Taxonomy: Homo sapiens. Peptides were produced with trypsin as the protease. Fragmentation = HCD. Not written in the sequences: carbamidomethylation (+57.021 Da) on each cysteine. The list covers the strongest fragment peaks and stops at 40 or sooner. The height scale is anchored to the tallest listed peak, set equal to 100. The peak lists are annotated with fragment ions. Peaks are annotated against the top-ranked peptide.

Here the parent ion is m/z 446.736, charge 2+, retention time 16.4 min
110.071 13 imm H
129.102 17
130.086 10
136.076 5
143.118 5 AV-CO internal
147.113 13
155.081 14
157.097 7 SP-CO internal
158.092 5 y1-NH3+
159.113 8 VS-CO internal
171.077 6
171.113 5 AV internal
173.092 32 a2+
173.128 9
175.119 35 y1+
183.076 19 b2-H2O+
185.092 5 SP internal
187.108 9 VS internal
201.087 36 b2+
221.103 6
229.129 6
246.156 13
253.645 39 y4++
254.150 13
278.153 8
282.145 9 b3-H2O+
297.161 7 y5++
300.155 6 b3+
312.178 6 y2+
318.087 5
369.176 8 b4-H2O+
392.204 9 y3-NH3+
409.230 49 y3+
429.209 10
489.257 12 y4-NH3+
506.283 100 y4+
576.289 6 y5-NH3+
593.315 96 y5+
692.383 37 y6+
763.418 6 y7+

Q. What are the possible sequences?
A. EAVSPPHR
Posterior probability: 99%

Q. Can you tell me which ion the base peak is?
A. m/z 506.283: y4+, the last 4 residues (PPHR), charge 1+.